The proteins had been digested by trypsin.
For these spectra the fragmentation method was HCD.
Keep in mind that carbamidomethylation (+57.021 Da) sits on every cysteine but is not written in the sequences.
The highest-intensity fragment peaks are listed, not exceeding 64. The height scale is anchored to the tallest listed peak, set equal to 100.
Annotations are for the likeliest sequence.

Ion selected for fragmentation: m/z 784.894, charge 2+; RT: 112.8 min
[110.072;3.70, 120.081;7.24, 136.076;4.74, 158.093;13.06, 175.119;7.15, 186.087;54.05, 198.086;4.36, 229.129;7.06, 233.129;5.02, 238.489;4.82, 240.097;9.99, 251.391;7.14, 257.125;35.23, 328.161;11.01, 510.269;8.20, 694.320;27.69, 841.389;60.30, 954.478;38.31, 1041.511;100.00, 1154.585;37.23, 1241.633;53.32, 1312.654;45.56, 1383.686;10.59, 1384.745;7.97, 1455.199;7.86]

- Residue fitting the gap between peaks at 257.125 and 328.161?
  Between the peaks lies a gap of 71.036, matching alanine (A), for which the residue mass is 71.037.

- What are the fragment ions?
  120.081: immonium F, 136.076: immonium Y, 158.093: a2, 175.119: y1, 186.087: b2, 229.129: a3, 240.097: b3-NH3, 257.125: b3, 328.161: b4, 510.269: b6-H2O, 694.320: y6, 841.389: y7, 954.478: y8, 1041.511: y9, 1154.585: y10, 1241.633: y11, 1312.654: y12, 1383.686: y13

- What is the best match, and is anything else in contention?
  * NAAASLSLFYNNGAR	secure

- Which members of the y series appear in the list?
  y1, y6, y7, y8, y9, y10, y11, y12 and y13.

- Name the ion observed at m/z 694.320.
  The peak at m/z 694.320 belongs to y6, i.e. the last 6 residues (YNNGAR), charge 1+.

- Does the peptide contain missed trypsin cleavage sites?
  None were missed.